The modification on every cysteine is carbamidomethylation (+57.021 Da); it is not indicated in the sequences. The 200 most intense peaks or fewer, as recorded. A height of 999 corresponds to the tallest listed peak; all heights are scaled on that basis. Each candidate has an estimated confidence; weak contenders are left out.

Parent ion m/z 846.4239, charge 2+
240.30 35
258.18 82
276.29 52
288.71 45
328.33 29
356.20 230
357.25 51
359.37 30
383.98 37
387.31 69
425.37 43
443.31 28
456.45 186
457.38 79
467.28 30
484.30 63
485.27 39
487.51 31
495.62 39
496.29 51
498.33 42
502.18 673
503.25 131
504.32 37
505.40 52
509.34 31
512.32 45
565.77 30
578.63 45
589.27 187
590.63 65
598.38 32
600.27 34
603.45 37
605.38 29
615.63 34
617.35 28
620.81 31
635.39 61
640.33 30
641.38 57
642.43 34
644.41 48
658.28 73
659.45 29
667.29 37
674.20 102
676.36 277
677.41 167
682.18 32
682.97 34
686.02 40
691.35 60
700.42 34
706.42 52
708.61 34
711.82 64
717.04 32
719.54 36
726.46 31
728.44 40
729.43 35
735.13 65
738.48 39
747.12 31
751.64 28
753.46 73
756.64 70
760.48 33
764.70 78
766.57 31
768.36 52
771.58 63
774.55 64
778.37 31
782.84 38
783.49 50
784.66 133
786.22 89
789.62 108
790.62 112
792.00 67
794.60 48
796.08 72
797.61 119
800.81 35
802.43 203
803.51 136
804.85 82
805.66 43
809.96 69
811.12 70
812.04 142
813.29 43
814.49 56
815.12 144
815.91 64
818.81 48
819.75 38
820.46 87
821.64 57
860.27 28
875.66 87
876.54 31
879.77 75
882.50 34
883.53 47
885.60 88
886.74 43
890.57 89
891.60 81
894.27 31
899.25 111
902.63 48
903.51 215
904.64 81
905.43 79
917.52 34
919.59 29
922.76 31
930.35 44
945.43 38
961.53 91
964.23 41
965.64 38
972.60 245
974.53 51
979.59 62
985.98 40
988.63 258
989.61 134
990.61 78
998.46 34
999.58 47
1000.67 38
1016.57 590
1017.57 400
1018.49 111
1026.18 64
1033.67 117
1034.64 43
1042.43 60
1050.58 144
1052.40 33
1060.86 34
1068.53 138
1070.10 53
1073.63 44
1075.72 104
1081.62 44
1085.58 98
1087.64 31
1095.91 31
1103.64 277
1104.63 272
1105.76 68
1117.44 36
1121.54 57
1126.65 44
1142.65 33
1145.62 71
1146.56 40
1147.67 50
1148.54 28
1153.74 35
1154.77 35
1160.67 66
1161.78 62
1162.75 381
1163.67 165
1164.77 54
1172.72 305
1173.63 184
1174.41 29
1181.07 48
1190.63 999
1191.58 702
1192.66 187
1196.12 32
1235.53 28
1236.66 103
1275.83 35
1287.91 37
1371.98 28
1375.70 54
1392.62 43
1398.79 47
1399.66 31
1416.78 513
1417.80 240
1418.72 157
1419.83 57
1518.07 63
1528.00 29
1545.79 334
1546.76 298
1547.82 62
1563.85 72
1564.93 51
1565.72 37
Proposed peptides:
  SVIRWCTISSPEEK (99%)
Modified residues: only the fixed ones; Precursor error: -1.0 ppm; Cleavages seen: 9 of 13; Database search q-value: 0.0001; Observed mass: 1690.833 Da; Stretches of unproven order: S1-R4, P11-E12
Marked peaks: 276.29 -> y(2)+, 502.18 -> y(4)+, 589.27 -> y(5)+, 676.36 -> y(6)+, 890.57 -> y(8)+, 1050.58 -> y(9)+, 1236.66 -> y(10)+, 456.45 -> b(4)+, 802.43 -> b(6)+, 903.51 -> b(7)+, 1016.57 -> b(8)+, 1103.64 -> b(9)+, 1190.63 -> b(10)+, 1416.78 -> b(12)+, 1545.79 -> b(13)+, 258.18 -> y(2)-H2O+, 484.30 -> y(4)-H2O+, 1375.70 -> y(11)-NH3+, 999.58 -> b(8)-NH3+, 1085.58 -> b(9)-H2O+, 1172.72 -> b(10)-H2O+, 1398.79 -> b(12)-H2O+, 988.63 -> a(8)+, 457.38 -> b(4)+ isotope, 503.25 -> y(4)+ isotope, 803.51 -> b(6)+ isotope, 904.64 -> b(7)+ isotope, 1017.57 -> b(8)+ isotope, 1191.58 -> b(10)+ isotope, 1417.80 -> b(12)+ isotope, 1546.76 -> b(13)+ isotope

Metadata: Sample source (organism): Gallus gallus. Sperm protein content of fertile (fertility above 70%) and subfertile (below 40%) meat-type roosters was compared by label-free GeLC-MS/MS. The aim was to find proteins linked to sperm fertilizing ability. The sample: material: spermatozoa. The enzyme used for digestion was trypsin. Which instrument? LTQ Orbitrap Velos. Expect fragment mass errors of up to 0.5 m/z.